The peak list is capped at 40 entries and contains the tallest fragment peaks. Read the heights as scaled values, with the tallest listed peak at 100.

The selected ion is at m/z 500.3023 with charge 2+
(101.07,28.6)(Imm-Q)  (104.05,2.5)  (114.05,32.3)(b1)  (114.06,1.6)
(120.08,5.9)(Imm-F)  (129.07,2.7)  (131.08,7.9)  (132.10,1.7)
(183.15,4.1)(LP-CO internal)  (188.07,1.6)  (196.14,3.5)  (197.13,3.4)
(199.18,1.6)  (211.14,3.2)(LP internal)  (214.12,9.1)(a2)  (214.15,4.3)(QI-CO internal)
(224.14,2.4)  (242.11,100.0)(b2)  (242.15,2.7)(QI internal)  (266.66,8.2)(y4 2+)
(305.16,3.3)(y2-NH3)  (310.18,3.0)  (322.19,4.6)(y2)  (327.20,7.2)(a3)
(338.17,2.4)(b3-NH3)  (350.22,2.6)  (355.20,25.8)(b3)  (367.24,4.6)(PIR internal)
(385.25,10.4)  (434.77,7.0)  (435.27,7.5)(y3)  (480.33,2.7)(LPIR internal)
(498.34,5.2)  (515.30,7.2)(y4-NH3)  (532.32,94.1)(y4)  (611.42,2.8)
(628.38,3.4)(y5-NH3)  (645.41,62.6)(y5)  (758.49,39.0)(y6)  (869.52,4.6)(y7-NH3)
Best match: [Acetyl]-AQILPIRF
Reliability: 99%
Elemental formula: C48H78N12O11
Calculated mass: 998.5913 Da
Precursor error: -1.3 ppm
Explained intensity: 89%
Bonds covered: 6 of 7
Protein's organism: Homo sapiens
Stretches of unproven order: R7-F8

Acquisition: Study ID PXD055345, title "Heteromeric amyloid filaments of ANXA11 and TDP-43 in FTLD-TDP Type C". Taxonomy: Homo sapiens. Recorded for this sample: material: prefrontal cortex, sarkosyl-insoluble filament extract; clinical group: FTLD-TDP type C; extract: sarkosyl-insoluble, chymotrypsin digest; fraction: 2. Digestion enzyme: chymotrypsin. Which instrument and fragmentation? Q Exactive Plus and HCD.